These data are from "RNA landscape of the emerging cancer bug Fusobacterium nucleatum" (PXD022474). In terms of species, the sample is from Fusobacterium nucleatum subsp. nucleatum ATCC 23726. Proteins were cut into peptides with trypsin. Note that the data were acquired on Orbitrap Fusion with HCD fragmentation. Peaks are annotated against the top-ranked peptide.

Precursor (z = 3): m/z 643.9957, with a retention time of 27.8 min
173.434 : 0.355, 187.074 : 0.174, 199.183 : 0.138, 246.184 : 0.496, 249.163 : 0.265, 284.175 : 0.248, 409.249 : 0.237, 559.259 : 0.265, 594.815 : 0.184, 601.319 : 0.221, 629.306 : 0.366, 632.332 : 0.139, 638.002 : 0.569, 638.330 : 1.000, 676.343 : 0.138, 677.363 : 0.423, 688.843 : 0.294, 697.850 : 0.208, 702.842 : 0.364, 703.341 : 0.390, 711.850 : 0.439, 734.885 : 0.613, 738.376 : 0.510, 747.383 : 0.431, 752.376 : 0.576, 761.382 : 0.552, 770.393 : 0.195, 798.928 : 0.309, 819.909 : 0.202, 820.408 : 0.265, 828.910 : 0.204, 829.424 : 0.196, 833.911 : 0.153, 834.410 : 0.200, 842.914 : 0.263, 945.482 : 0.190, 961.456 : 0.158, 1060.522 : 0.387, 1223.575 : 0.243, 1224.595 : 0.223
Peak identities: y2 +VK 246.18, y3 +Y 409.25, y11++ 677.36, y12++ +D 734.89, y13++ +K 798.93, b2 +EG 187.07, b12++ 711.85, b13++ +V 761.38, b14++ +Y 842.91, b5-H2O 559.26, b11-H2O++ 629.31, b12-H2O++ 702.84, b12-NH3++ 703.34, b13-H2O++ 752.38, b14-H2O++ 833.91, b14-NH3++ 834.41, parent-H2O+++ 638.00, parent-NH3+++ 638.33
Interpretation: EGFKDGEQLRDFVYVK
Estimated confidence: 0.99
Precursor mass error: +1.1 ppm
Intensity explained: 58%
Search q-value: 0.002
Species: Fusobacterium nucleatum
Observed mass: 1928.965 Da
Residues whose order the peaks leave open: E1-G2, G6-F12, V15-K16